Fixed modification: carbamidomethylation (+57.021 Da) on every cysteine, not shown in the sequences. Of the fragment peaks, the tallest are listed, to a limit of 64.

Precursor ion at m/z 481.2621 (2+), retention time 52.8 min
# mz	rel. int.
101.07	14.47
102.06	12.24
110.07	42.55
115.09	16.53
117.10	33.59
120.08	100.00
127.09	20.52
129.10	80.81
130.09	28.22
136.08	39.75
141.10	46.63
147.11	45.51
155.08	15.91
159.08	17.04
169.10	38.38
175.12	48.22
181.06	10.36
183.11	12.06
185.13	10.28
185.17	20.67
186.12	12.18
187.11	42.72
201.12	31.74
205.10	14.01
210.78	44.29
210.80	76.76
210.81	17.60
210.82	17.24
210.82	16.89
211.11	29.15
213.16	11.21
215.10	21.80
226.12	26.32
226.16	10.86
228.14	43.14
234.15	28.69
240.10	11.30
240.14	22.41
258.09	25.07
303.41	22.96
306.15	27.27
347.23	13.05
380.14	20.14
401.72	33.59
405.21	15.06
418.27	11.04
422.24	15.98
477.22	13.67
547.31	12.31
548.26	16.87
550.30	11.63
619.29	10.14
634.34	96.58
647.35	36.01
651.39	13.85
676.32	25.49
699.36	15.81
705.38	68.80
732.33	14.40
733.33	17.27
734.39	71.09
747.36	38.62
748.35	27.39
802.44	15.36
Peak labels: {"147.11": "y1", "422.24": "y3", "550.30": "y4", "647.35": "y5", "734.39": "y6", "228.14": "b2", "129.10": "y1-18", "130.09": "y1-17", "405.21": "y3-17", "211.11": "b2-17", "101.07": "Q immonium", "120.08": "F immonium"}
First choice: VQSPQQFK (confidence 0.99)
Calculated mass: 960.5029 Da
Backbone bonds with an ion: 5 of 7
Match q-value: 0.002
Taxon: Drosophila melanogaster
Precursor neutral mass: 960.510 Da
Termini: one end was not made by the enzyme
Order not shown by the fragments: V1-Q2, Q6-F7

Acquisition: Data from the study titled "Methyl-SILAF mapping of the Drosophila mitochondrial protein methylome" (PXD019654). The specimen is from Drosophila melanogaster. Enzyme used for proteolysis: trypsin. Precursor fragmentation: HCD.